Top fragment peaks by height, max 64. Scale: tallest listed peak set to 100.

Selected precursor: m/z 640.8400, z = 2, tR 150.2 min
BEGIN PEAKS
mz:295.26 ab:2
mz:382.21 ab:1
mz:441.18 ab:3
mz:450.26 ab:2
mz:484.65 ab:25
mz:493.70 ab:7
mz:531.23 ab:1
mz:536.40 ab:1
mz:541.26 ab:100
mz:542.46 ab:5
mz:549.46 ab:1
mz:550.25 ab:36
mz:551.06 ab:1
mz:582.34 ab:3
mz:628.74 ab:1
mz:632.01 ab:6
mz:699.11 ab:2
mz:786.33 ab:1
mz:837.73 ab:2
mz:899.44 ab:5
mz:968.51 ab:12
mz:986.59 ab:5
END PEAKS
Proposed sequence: (tmt)-WDPASLSIY 90%
Modified residues: a TMT 6/10/11-plex tag on the N-terminus
Calculated monoisotopic mass: 1279.6651 Da
Precursor mass error: +0.2 ppm
Share of listed intensity explained: 16%
Bond coverage: 4 of 8
Protein: Uncharacterized protein (PAPYR_1427, A0ABQ8USX2)
Precursor neutral mass: 1279.665 Da
Specificity: one end was not made by the enzyme
Residues whose order the peaks leave open: W1-A4, I8-Y9
Annotated peaks: y2+ = 295.26; y3+ = 382.21; y5+ = 582.34; b5+ = 786.33; b6+ = 899.44; b7+ = 986.59; b7-H2O+ = 968.51; prec-H2O++ = 632.01

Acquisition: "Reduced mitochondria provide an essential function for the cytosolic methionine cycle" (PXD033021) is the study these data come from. The sample was taken from Paratrimastix pyriformis. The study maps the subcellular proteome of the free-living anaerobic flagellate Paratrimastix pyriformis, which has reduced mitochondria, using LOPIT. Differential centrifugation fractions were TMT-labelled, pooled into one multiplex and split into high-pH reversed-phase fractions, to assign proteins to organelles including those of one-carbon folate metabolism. Recorded for this sample: material: cells; tmt channels: differential centrifugation subcellular fractions (LOPIT). For digestion, trypsin was used. Instrument: Orbitrap Fusion; fragmentation: CID. The fragment scans are low resolution (about ±0.5 m/z).